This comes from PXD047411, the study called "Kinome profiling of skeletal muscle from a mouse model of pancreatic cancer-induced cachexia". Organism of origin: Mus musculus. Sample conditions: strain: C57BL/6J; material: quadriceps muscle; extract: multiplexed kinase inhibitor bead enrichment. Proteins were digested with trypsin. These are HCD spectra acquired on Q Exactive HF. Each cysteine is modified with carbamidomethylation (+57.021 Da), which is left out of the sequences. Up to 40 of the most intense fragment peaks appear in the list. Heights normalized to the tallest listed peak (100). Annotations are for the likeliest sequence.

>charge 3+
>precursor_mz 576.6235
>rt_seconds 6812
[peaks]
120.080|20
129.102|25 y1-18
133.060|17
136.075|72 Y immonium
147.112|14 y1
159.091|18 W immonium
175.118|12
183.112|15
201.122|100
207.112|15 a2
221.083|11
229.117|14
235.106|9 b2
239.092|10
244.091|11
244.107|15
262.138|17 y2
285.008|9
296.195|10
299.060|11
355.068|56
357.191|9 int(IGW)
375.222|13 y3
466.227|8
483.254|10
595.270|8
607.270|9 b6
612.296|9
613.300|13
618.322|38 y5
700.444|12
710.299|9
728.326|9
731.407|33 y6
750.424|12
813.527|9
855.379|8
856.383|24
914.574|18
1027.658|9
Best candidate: YAGTVDYNIIGWLDK
Match confidence: 99%
Elemental formula: C81H118N18O24 | Error: -4.6 ppm | Backbone bonds with an ion: 7 of 14 | From protein: Myosin-4 (Myh4, Q5SX39) | Location: 585-599 | Organism: Mus musculus | Cleavage: one end was not made by the enzyme